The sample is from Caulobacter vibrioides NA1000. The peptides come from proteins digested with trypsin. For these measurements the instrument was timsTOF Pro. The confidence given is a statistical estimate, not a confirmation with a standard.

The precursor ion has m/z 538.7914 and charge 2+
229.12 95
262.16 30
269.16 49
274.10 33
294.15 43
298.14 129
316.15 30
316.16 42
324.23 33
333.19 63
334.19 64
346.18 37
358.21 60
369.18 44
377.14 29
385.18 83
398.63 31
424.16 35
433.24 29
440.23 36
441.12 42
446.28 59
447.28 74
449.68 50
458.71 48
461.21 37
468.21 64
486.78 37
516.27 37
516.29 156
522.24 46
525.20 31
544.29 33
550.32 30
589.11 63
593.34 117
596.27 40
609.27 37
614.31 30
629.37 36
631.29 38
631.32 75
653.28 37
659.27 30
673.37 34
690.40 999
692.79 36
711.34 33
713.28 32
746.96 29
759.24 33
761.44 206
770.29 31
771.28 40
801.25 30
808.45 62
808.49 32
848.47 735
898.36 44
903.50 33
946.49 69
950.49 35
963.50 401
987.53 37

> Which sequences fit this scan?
{"LDSAPFLWK": "almost certain"}

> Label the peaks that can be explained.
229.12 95 b2
262.16 30 ?
269.16 49 ?
274.10 33 int. DSA
294.15 43 ?
298.14 129 b3-H2O
316.15 30 b3
316.16 42 y2-NH3
324.23 33 ?
333.19 63 y2
334.19 64 ?
346.18 37 ?
358.21 60 ?
369.18 44 b4-H2O
377.14 29 ?
385.18 83 ?
398.63 31 ?
424.16 35 ?
433.24 29 ?
440.23 36 ?
441.12 42 ?
446.28 59 y3
447.28 74 ?
449.68 50 ?
458.71 48 ?
461.21 37 ?
468.21 64 ?
486.78 37 ?
516.27 37 ?
516.29 156 ?
522.24 46 ?
525.20 31 ?
544.29 33 int. PFLW
550.32 30 ?
589.11 63 ?
593.34 117 y4
596.27 40 ?
609.27 37 ?
614.31 30 ?
629.37 36 ?
631.29 38 ?
631.32 75 b6
653.28 37 ?
659.27 30 ?
673.37 34 y5-NH3
690.40 999 y5
692.79 36 ?
711.34 33 ?
713.28 32 ?
746.96 29 ?
759.24 33 ?
761.44 206 y6
770.29 31 ?
771.28 40 ?
801.25 30 ?
808.45 62 ?
808.49 32 ?
848.47 735 y7
898.36 44 ?
903.50 33 ?
946.49 69 ?
950.49 35 ?
963.50 401 y8
987.53 37 ?

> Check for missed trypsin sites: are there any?
It has none.

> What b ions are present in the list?
b2, b3 and b6.

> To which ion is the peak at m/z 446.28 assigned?
m/z 446.28: y3, the last 3 residues (LWK), charge 1+.

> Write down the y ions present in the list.
y2, y3, y4, y5, y6, y7 and y8.